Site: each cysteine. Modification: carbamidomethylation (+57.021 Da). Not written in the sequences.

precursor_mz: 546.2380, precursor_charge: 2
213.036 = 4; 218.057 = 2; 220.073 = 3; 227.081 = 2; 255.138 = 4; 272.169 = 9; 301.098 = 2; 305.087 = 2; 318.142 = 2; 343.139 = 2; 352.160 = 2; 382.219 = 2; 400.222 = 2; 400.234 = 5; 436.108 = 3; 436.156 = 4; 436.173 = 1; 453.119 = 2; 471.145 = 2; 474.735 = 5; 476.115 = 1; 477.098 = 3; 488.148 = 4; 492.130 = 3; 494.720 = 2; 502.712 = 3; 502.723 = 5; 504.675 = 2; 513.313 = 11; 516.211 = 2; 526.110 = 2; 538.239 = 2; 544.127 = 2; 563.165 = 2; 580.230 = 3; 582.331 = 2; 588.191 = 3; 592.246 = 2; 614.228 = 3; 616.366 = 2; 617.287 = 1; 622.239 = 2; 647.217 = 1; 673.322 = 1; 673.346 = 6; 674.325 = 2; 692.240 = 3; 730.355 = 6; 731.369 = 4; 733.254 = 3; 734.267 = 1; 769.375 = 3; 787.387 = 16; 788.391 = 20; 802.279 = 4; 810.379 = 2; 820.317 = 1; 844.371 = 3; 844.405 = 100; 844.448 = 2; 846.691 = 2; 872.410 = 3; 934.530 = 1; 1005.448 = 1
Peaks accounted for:
272.169: y2+
400.234: y3+
513.313: y4+
673.346: y5+
730.355: y6+
787.387: y7+
844.405: y8+
502.723: y9++
305.087: b3+
692.240: b7+
820.317: b8+
382.219: y3-H2O+
220.073: a2+
218.057: int CG
Assignment: SCGGGCLQPR
Reliability: 99%
Mass error: -3.1 ppm
Share of listed intensity explained: 56%
Backbone bonds with an ion: 8 of 9
Observed mass: 1090.461 Da
Termini: one end was not made by the enzyme

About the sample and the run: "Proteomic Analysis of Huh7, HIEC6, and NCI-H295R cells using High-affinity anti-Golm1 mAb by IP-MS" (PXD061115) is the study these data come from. The material is from Homo sapiens. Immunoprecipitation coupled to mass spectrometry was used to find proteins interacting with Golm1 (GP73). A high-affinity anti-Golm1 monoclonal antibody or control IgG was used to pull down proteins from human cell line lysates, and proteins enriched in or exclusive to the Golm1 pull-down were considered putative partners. The sample: strain: HIEC-6; treatment: control IgG pull-down; extract: immunoprecipitation. Digestion enzyme: trypsin. Mass spectrometer: Bruker Daltonics timsTOF series.